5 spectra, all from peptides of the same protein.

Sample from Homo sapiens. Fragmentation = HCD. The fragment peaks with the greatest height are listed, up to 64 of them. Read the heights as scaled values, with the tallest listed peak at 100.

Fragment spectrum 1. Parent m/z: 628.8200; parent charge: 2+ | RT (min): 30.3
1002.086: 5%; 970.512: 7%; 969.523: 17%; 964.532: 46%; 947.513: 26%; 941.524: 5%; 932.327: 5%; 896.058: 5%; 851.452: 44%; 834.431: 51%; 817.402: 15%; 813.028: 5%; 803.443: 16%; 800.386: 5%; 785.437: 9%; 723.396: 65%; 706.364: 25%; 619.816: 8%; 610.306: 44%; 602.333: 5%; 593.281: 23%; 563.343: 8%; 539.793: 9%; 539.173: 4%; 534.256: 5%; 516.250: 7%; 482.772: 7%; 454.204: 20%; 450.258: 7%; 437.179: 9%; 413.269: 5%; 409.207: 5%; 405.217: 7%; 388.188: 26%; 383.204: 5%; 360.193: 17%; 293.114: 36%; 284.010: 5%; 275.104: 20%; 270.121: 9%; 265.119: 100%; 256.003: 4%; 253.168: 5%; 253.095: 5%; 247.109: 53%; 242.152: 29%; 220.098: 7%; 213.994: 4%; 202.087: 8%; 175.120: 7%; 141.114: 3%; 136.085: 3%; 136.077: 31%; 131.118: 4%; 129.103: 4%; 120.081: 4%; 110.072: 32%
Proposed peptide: EYLQIRPSHN (0.90)
Fragment assignments:
110.072	immonium H
136.077	immonium Y
242.152	int(LQ)
253.095	y2-NH3
265.119	a2
270.121	y2
275.104	b2-H2O
293.114	b2
388.188	b3-H2O
405.217	int(YLQ)
437.179	y4-NH3
454.204	y4
482.772	y8²⁺
516.250	b4-H2O
534.256	b4
593.281	y5-NH3
610.306	y5
619.816	precursor-H2O²⁺
706.364	y6-NH3
723.396	y6
785.437	b6-H2O
803.443	b6
834.431	y7-NH3
851.452	y7
947.513	y8-NH3
964.532	y8
969.523	b8-H2O
970.512	b8-NH3

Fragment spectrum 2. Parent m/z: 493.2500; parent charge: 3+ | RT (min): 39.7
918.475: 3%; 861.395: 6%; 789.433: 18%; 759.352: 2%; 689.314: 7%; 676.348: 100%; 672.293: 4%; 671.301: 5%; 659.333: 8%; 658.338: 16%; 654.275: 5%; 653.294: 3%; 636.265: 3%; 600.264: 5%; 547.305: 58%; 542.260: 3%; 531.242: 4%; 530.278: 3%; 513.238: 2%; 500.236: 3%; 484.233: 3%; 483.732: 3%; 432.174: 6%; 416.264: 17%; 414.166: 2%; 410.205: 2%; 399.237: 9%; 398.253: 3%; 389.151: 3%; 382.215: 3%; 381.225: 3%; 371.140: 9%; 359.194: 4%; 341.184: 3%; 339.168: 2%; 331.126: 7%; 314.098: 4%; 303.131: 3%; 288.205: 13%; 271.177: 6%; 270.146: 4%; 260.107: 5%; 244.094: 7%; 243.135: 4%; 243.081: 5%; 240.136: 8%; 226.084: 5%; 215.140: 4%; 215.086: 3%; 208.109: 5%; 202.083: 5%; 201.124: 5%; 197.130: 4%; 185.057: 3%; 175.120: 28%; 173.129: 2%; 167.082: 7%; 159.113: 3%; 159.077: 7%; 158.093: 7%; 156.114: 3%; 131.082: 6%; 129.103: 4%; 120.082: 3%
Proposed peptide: ASVTSNEIEMQLR (0.99)
Fragment assignments:
131.082	a2
158.093	y1-NH3
159.077	b2
173.129	int(VT-CO)
175.120	y1
201.124	int(VT)
202.083	int(SN)
215.140	int(EI-CO)
226.084	int(NE-H2O)
240.136	b3-H2O
243.135	int(EI)
244.094	int(NE)
260.107	int(MQ)
271.177	y2-NH3
288.205	y2
303.131	int(TSN)
331.126	int(SNE)
341.184	b4-H2O
359.194	b4
371.140	int(EMQ-H2O)
389.151	int(EMQ)
398.253	y3-H2O
399.237	y3-NH3
416.264	y3
432.174	int(TSNE)
530.278	y4-NH3
542.260	b6-H2O
547.305	y4
658.338	y5-H2O
671.301	b7-H2O
672.293	b7-NH3
676.348	y5
689.314	b7
789.433	y6
918.475	y7

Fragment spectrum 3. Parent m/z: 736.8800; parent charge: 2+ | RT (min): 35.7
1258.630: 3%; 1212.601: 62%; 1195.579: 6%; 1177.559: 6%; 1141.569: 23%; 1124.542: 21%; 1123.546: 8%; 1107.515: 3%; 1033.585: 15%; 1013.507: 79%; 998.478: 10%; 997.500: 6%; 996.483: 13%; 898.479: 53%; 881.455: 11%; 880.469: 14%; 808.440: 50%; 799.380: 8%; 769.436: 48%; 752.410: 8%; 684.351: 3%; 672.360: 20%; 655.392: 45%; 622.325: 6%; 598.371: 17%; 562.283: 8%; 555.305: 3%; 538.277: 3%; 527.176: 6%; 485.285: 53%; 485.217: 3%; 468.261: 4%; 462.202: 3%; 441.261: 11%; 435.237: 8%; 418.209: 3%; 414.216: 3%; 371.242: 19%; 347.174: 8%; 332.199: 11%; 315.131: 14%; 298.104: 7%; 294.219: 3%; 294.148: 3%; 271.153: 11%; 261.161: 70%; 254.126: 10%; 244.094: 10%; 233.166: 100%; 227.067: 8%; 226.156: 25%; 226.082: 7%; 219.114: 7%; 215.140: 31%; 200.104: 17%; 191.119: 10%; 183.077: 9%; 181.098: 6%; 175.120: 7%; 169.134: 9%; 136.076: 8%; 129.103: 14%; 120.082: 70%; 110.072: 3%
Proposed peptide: IFAQDENGINRPV (0.99)
Fragment assignments:
120.082	immonium F
191.119	int(FA-CO)
200.104	int(AQ)
215.140	y2
219.114	int(FA)
233.166	a2
244.094	int(QD)
261.161	b2
271.153	int(NR)
315.131	int(AQD)
332.199	b3
347.174	int(FAQ)
371.242	y3
441.261	int(GINR)
462.202	int(FAQD)
468.261	y4-NH3
485.285	y4
562.283	y10-H2O²⁺
598.371	y5
655.392	y6
752.410	y7-NH3
769.436	y7
880.469	y8-H2O
881.455	y8-NH3
898.479	y8
996.483	y9-NH3
1013.507	y9
1123.546	y10-H2O
1124.542	y10-NH3
1141.569	y10
1195.579	y11-NH3
1212.601	y11
1258.630	b11

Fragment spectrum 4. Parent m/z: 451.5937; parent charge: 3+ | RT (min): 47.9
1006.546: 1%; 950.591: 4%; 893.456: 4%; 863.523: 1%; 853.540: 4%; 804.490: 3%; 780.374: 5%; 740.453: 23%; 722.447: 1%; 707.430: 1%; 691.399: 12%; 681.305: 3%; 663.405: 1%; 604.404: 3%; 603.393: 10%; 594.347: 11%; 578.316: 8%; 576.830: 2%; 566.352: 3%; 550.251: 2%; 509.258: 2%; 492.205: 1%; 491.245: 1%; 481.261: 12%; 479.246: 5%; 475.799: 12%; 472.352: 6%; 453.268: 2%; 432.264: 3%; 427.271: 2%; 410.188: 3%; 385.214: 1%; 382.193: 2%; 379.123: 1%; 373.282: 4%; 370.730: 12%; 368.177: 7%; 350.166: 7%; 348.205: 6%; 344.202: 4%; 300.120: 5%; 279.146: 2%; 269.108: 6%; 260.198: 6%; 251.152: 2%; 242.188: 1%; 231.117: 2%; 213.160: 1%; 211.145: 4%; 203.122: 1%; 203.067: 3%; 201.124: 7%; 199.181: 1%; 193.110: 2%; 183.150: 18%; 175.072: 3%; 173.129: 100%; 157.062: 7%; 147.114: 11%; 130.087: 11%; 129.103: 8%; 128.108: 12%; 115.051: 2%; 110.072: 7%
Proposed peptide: SISDPIHMVLIK (0.99)
Fragment assignments:
110.072	immonium H
129.103	y1-H2O
130.087	y1-NH3
147.114	y1
173.129	a2
175.072	int(SD-CO)
183.150	int(PI-CO)
201.124	b2
203.067	int(SD)
203.122	int(MV-CO)
211.145	int(PI)
213.160	int(VL)
231.117	int(MV)
242.188	y2-H2O
251.152	int(IH)
260.198	y2
269.108	int(HM)
300.120	int(SDP)
344.202	int(MVL)
348.205	int(PIH)
368.177	int(HMV)
370.730	y6²⁺
373.282	y3
382.193	int(IHM)
427.271	y7²⁺
472.352	y4
475.799	y8²⁺
479.246	int(PIHM)
481.261	int(IHMV)
576.830	y10²⁺
578.316	int(PIHMV)
603.393	y5
691.399	int(PIHMVL)
740.453	y6
853.540	y7
950.591	y8

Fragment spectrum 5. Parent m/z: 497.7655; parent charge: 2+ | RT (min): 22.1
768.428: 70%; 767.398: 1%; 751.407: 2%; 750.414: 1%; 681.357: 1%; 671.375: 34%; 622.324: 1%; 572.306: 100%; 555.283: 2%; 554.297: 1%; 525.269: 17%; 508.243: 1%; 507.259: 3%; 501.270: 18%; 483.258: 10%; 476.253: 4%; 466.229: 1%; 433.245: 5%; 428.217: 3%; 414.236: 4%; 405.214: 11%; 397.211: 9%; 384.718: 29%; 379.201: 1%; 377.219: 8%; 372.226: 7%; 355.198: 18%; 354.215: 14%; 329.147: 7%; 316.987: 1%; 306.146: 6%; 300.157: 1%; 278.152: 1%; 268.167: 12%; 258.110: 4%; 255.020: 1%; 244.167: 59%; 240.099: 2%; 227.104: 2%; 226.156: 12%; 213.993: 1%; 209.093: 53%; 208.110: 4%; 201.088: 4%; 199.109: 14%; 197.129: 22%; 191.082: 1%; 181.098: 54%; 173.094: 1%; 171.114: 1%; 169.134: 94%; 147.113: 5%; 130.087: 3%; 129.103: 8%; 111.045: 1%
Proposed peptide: EPPVAEQPK (0.99)
Fragment assignments:
129.103	y1-H2O
130.087	y1-NH3
147.113	y1
169.134	int(PV-CO)
171.114	int(VA)
173.094	int(AE-CO)
197.129	int(PV)
199.109	a2
201.088	int(AE)
209.093	b2-H2O
226.156	y2-H2O
227.104	b2
240.099	int(EQ-H2O)
244.167	y2
258.110	int(EQ)
268.167	int(PVA)
300.157	int(VAE)
306.146	b3-H2O
329.147	int(AEQ)
354.215	y3-H2O
355.198	y3-NH3
372.226	y3
384.718	y7²⁺
397.211	int(PVAE)
405.214	b4-H2O
428.217	int(VAEQ)
433.245	y8²⁺
476.253	b5-H2O
483.258	y4-H2O
501.270	y4
525.269	int(PVAEQ)
554.297	y5-H2O
555.283	y5-NH3
572.306	y5
622.324	int(PPVAEQ)
671.375	y6
750.414	y7-H2O
751.407	y7-NH3
768.428	y7

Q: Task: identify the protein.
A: Centrosomal protein of 76 kDa (CEP76, Q8TAP6).

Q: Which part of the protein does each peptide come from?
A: SISDPIHMVLIK (187-198), EYLQIRPSHN (293-302), IFAQDENGINRPV (308-320), EPPVAEQPK (440-448), ASVTSNEIEMQLR (521-533).

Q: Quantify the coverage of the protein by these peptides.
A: 9% coverage, from 57 of 659 residues.